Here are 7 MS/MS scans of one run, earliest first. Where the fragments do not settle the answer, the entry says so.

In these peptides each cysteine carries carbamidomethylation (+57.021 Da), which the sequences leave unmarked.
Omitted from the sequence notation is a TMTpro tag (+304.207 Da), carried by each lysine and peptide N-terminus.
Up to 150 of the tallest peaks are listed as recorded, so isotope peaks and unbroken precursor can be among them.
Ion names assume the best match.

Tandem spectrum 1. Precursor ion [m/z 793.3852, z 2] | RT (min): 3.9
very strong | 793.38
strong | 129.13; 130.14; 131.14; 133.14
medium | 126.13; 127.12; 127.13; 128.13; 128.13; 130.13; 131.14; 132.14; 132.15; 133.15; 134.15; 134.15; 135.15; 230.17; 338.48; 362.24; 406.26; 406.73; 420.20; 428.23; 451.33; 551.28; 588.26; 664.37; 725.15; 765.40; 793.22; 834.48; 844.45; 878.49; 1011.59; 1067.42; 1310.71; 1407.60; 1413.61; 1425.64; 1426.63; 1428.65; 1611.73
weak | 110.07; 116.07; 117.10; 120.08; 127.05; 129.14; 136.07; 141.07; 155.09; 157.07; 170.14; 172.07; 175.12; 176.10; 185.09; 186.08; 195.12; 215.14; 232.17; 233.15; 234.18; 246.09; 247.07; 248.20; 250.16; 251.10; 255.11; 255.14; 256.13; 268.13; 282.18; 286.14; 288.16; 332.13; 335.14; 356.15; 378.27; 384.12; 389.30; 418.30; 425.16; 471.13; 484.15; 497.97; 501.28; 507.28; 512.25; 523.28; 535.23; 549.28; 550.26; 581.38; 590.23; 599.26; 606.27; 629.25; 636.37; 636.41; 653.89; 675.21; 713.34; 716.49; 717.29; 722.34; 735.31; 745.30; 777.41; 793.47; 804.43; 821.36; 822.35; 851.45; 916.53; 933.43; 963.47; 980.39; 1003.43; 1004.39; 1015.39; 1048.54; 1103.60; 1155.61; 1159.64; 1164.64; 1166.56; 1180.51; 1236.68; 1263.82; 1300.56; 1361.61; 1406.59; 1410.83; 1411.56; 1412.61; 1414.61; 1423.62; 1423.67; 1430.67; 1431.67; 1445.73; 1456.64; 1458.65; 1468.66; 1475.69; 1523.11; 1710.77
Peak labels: 126.13 = reporter, 127.12 = reporter, 127.13 = reporter, 128.13 = reporter, 128.13 = reporter, 129.13 = reporter, 129.14 = reporter, 130.13 = reporter, 130.14 = reporter, 131.14 = reporter, 131.14 = reporter, 132.14 = reporter, 132.15 = reporter, 133.14 = reporter, 133.15 = reporter, 134.15 = reporter, 134.15 = reporter, 135.15 = reporter, 175.12 = y1, 378.27 = a1, 406.26 = b1, 420.20 = y3, 425.16 = y7-NH3²⁺, 535.23 = y4, 588.26 = y5-H2O, 606.27 = y5, 717.29 = y6-H2O, 735.31 = y6, 793.38 = p²⁺, 851.45 = b5, 963.47 = b6-NH3, 980.39 = y8, 1067.42 = y9, 1166.56 = b8, 1180.51 = y10
Leading candidate: TISNMEADMNR [75%]; else anything else [25%]
Neutral mass: 1584.756 Da

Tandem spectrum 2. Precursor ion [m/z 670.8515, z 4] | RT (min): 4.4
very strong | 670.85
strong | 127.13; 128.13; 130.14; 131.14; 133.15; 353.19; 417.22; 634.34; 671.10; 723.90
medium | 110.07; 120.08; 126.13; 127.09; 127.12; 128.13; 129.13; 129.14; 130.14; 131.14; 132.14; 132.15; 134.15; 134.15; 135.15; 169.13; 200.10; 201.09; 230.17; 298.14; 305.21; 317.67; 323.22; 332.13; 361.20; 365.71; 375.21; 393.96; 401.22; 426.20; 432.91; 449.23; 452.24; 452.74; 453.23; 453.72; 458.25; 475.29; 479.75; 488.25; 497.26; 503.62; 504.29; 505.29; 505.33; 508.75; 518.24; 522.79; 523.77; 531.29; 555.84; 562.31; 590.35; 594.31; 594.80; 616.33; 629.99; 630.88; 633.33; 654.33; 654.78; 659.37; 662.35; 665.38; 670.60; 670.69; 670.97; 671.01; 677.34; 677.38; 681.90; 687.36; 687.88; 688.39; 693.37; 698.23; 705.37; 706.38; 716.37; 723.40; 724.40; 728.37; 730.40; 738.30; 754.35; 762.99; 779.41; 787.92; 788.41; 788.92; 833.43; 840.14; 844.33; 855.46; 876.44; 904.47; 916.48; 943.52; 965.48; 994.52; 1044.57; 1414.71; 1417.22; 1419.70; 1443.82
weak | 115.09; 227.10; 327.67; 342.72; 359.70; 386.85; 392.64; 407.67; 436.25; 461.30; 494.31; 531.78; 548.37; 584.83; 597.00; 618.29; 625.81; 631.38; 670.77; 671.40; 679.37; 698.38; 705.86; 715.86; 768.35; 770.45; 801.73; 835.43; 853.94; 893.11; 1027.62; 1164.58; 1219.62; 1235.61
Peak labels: 126.13 = reporter, 127.12 = reporter, 127.13 = reporter, 128.13 = reporter, 128.13 = reporter, 129.13 = reporter, 129.14 = reporter, 130.14 = reporter, 130.14 = reporter, 131.14 = reporter, 131.14 = reporter, 132.14 = reporter, 132.15 = reporter, 133.15 = reporter, 134.15 = reporter, 134.15 = reporter, 135.15 = reporter, 305.21 = intact tag, 494.31 = y6²⁺, 548.37 = y2, 634.34 = b3, 670.85 = p⁴⁺, 671.10 = p⁴⁺ M+1, 677.38 = a4, 679.37 = y10-NH3²⁺, 687.36 = b4-H2O, 687.88 = y10²⁺, 705.37 = b4, 706.38 = b4 M+1, 723.40 = y11²⁺, 779.41 = y12-NH3²⁺, 787.92 = y12²⁺, 833.43 = b5, 904.47 = b6, 1027.62 = y7-NH3
Leading candidate: EAEAQAAMEANSEGSLT[-18.0106]RPK [15%]; else EAEAQAAMEANSEGS[-18.0106]LTRPK [15%]; else EAEAQAAMEANS[-18.0106]EGSLTRPK [5%]; else anything else [65%]
The fragments leave the site open.
Neutral mass: 2679.377 Da

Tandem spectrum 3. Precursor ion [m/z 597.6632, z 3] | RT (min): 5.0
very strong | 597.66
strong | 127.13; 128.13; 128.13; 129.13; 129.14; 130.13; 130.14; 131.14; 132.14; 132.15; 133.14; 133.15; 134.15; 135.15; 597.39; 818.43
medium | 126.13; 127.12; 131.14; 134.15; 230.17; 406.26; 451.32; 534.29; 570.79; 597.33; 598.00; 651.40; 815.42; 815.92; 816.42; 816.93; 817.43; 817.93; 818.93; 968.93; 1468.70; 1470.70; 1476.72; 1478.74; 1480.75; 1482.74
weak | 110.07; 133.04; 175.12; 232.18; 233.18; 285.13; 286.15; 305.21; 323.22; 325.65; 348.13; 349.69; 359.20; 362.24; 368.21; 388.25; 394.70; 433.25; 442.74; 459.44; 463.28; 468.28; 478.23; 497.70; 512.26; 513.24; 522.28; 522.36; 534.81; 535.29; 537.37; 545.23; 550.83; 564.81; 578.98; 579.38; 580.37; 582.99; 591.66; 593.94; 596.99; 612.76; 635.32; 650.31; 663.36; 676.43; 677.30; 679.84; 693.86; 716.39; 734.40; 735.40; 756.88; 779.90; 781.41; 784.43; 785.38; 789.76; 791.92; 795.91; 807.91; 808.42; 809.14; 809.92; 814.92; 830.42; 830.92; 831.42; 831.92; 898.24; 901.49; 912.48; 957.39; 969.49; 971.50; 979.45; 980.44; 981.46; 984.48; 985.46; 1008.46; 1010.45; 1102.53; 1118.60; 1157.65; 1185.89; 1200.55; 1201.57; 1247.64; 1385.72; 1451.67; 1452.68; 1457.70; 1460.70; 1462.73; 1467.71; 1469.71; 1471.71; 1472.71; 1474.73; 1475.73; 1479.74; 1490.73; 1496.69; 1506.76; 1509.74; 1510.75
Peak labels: 126.13 = reporter, 127.12 = reporter, 127.13 = reporter, 128.13 = reporter, 128.13 = reporter, 129.13 = reporter, 129.14 = reporter, 130.13 = reporter, 130.14 = reporter, 131.14 = reporter, 131.14 = reporter, 132.14 = reporter, 132.15 = reporter, 133.14 = reporter, 133.15 = reporter, 134.15 = reporter, 134.15 = reporter, 135.15 = reporter, 305.21 = intact tag, 394.70 = y4²⁺, 406.26 = b1, 442.74 = y5-NH3²⁺, 451.32 = y1, 463.28 = b2, 522.36 = y2, 564.81 = y8²⁺, 591.66 = p-H2O³⁺, 597.66 = p³⁺, 598.00 = p³⁺ M+1, 651.40 = y3, 663.36 = b4, 901.49 = y5, 1385.72 = y11
Leading candidate: TGAEGAVLDEAK and a sodium ion in place of a proton (+21.982 Da), position not fixed by the fragments [40%]; else anything else [60%]
Neutral mass: 1789.968 Da

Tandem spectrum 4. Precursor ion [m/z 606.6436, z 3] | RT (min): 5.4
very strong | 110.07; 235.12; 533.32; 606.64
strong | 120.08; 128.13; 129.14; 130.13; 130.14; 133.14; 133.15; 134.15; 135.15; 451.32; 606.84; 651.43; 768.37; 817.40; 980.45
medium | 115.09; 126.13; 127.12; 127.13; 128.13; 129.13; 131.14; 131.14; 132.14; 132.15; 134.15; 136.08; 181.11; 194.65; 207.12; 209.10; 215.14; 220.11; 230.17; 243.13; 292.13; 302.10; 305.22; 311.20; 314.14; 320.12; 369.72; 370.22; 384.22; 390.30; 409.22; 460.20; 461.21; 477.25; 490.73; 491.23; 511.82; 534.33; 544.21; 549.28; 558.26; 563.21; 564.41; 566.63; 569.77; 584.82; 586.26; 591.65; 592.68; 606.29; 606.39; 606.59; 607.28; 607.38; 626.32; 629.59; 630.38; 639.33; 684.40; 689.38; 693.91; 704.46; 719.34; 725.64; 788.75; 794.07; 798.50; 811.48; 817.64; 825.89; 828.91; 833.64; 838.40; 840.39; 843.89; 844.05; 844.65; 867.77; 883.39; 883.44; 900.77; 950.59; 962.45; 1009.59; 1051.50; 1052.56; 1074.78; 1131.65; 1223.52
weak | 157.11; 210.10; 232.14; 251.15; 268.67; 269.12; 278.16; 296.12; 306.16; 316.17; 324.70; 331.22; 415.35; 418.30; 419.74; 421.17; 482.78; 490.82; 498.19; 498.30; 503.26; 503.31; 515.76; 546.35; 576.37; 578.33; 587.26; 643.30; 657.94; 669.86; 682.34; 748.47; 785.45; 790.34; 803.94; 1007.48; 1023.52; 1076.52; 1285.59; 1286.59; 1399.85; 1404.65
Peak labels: 110.07 = immonium H, 126.13 = reporter, 127.12 = reporter, 127.13 = reporter, 128.13 = reporter, 128.13 = reporter, 129.13 = reporter, 129.14 = reporter, 130.13 = reporter, 130.14 = reporter, 131.14 = reporter, 131.14 = reporter, 132.14 = reporter, 132.15 = reporter, 133.14 = reporter, 133.15 = reporter, 134.15 = reporter, 134.15 = reporter, 135.15 = reporter, 136.08 = immonium Y, 157.11 = y1-H2O, 232.14 = y2, 384.22 = b4²⁺, 390.30 = a1, 418.30 = b1, 419.74 = b5²⁺, 490.73 = y8²⁺, 533.32 = b2, 534.33 = b2 M+1, 586.26 = y10-NH3²⁺, 606.64 = p³⁺, 630.38 = b3, 639.33 = y5, 643.30 = y11²⁺, 768.37 = y6, 883.39 = y7, 962.45 = y8-H2O, 980.45 = y8, 1051.50 = y9, 1285.59 = y11, 1286.59 = y11 M+1
Leading candidate: IDPHAPN[+0.9840]EMLYGR [99%]
PTMs: deamidation on N7
Formula: C74[13C]7H125N19[15N]2O24S
Theoretical neutral mass: 1816.9103 Da
Bond coverage: 9 of 12
Source protein: Glutathione S-transferase LANCL1 (LANCL1, O43813)
Neutral mass: 1816.909 Da

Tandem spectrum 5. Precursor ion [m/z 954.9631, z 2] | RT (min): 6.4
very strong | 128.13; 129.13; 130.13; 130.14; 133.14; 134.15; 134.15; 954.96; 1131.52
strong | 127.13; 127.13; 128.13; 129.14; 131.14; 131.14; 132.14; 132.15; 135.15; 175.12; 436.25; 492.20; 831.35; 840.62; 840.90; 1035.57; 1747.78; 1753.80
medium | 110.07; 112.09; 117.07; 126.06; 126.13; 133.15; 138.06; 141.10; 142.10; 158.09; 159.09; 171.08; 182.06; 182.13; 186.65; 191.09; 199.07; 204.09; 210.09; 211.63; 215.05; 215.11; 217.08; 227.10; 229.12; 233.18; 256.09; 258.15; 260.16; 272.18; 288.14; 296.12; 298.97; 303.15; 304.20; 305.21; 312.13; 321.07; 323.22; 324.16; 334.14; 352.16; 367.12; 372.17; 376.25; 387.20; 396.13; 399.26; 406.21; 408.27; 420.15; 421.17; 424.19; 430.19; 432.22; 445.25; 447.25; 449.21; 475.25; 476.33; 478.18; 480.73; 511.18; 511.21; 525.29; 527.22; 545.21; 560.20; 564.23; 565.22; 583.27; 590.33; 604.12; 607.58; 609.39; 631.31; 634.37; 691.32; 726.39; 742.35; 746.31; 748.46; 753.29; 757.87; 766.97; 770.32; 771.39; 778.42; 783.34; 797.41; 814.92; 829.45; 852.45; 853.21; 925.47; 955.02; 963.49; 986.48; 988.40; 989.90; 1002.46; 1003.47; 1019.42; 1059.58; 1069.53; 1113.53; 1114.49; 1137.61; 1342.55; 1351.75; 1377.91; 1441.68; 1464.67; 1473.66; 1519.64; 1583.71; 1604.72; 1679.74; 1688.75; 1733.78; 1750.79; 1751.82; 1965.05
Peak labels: 112.09 = immonium R-NH3, 126.13 = reporter, 127.13 = reporter, 127.13 = reporter, 128.13 = reporter, 128.13 = reporter, 129.13 = reporter, 129.14 = reporter, 130.13 = reporter, 130.14 = reporter, 131.14 = reporter, 131.14 = reporter, 132.14 = reporter, 132.15 = reporter, 133.14 = reporter, 133.15 = reporter, 134.15 = reporter, 134.15 = reporter, 135.15 = reporter, 158.09 = y1-NH3, 159.09 = immonium W, 175.12 = y1, 305.21 = intact tag, 372.17 = y7-NH3²⁺, 436.25 = b1, 445.25 = y4, 631.31 = y6, 742.35 = y7-H2O, 778.42 = b4, 954.96 = p²⁺, 963.49 = b6, 1114.49 = y10-NH3, 1131.52 = y10, 1464.67 = b10, 1473.66 = y13
Leading candidate: MNIN[+0.9840]GQWEGEVNGR [45%]; else anything else [55%]
Neutral mass: 1907.912 Da

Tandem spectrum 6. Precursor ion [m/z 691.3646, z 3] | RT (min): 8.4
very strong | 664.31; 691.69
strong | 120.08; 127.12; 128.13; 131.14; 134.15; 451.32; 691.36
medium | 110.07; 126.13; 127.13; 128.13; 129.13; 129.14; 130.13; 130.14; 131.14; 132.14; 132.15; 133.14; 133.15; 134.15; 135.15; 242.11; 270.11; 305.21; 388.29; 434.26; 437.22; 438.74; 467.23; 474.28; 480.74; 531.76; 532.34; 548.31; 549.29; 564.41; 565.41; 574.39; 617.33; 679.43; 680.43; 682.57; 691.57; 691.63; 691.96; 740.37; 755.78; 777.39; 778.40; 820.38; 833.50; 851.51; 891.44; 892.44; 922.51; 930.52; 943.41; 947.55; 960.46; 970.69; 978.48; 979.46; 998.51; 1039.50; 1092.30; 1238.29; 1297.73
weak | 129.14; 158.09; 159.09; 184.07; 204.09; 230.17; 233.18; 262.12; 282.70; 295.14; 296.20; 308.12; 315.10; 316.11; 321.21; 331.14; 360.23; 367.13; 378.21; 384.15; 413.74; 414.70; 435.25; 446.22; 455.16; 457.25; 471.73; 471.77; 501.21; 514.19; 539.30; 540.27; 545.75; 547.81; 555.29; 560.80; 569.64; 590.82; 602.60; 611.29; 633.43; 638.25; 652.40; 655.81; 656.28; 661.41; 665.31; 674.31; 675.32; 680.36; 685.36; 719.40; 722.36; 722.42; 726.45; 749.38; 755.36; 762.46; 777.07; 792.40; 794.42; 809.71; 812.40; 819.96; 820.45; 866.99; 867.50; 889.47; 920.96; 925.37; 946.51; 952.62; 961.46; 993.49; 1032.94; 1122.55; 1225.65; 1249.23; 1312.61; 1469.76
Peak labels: 120.08 = immonium F, 126.13 = reporter, 127.12 = reporter, 127.13 = reporter, 128.13 = reporter, 128.13 = reporter, 129.13 = reporter, 129.14 = reporter, 129.14 = reporter, 130.13 = reporter, 130.14 = reporter, 131.14 = reporter, 131.14 = reporter, 132.14 = reporter, 132.15 = reporter, 133.14 = reporter, 133.15 = reporter, 134.15 = reporter, 134.15 = reporter, 135.15 = reporter, 270.11 = int. AT[-18.0106]D, 282.70 = y2²⁺, 305.21 = intact tag, 384.15 = int. NAT[-18.0106]D, 434.26 = b1, 451.32 = y1, 474.28 = y6²⁺, 539.30 = y7-NH3²⁺, 547.81 = y7²⁺, 548.31 = y7²⁺ M+1, 549.29 = b2, 564.41 = y2, 565.41 = y2 M+1, 661.41 = y3-H2O, 664.31 = b3, 665.31 = b3 M+1, 679.43 = y3, 680.43 = y3 M+1, 685.36 = p-H2O³⁺, 691.36 = p³⁺, 762.46 = y4, 777.39 = b4, 778.40 = b4 M+1, 833.50 = y5, 891.44 = b5, 892.44 = b5 M+1, 930.52 = y6-NH3, 947.55 = y6, 960.46 = b6-H2O, 961.46 = b6-H2O M+1, 978.48 = b6
Leading candidate: EDDLNSFNAT[-18.0106]DLK [80%]; else EDDLNSFNATD[-18.0106]LK [5%]; else anything else [15%]
The fragments leave the site open.
Source protein: Leukotriene A-4 hydrolase (LTA4H, P09960)
Neutral mass: 2071.072 Da

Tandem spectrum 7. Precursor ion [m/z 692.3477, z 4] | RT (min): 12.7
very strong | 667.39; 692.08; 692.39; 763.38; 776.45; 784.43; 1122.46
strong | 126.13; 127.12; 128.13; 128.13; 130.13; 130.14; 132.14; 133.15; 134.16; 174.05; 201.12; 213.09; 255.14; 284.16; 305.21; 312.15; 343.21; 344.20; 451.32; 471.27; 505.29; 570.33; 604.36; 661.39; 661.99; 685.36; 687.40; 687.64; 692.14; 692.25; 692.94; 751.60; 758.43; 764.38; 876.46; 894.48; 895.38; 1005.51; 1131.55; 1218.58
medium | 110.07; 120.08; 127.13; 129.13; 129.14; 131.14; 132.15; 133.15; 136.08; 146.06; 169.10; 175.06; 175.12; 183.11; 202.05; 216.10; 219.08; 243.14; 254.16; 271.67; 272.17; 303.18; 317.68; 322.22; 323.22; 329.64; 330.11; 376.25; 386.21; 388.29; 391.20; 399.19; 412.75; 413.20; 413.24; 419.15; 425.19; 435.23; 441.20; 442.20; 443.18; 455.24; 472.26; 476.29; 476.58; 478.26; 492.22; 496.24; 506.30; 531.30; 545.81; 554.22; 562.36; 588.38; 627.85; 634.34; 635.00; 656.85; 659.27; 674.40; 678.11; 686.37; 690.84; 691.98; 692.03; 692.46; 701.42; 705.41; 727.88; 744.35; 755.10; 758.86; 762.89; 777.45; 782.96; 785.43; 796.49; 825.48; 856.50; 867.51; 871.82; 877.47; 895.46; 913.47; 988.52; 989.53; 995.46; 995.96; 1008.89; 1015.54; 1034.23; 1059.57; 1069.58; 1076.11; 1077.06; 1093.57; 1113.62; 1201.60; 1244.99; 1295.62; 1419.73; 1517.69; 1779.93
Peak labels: 126.13 = reporter, 127.12 = reporter, 127.13 = reporter, 128.13 = reporter, 128.13 = reporter, 129.13 = reporter, 129.14 = reporter, 130.13 = reporter, 130.14 = reporter, 131.14 = reporter, 132.14 = reporter, 132.15 = reporter, 133.15 = reporter, 133.15 = reporter, 134.16 = reporter, 175.12 = y1, 254.16 = y2-H2O, 255.14 = y2-NH3, 272.17 = y2, 305.21 = intact tag, 312.15 = int. PDV, 343.21 = y3, 376.25 = b1, 441.20 = int. PDVE, 471.27 = y4, 505.29 = b2, 506.30 = b2 M+1, 570.33 = y5, 604.36 = b3, 659.27 = int. PDVEMS, 685.36 = y6, 686.37 = y6 M+1, 687.40 = b4-H2O, 705.41 = b4, 758.43 = b5-H2O, 776.45 = b5, 777.45 = b5 M+1, 784.43 = y7, 785.43 = y7 M+1, 895.46 = y8-H2O, 913.47 = y8, 988.52 = b7, 989.53 = b7 M+1, 995.46 = y18²⁺, 995.96 = y18²⁺ M+1, 1069.58 = b8-H2O, 1131.55 = y10, 1218.58 = y11
Leading candidate: AEVTAPDVEMSLSSMEVDVQAPR as its M+1 isotope [99%]
PTMs: only the fixed ones
Formula: C110[13C]7H194N28[15N]2O42S2
Theoretical neutral mass: 2764.3584 Da
Bond coverage: 16 of 22
Source protein: Protein AHNAK2 (AHNAK2, Q8IVF2)
Neutral mass: 2765.362 Da (M+1 peak)

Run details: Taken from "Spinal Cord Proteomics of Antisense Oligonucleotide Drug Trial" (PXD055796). The sample was obtained from Homo sapiens. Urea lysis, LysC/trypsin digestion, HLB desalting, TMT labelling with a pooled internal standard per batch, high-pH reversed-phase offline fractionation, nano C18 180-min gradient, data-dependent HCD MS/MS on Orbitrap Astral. Sample details: run type: fraction series; material: spinal cord tissue; extract: high-pH reversed-phase peptide fraction; fraction: 54. The digest was prepared with trypsin. Which instrument and fragmentation? Orbitrap Astral and HCD.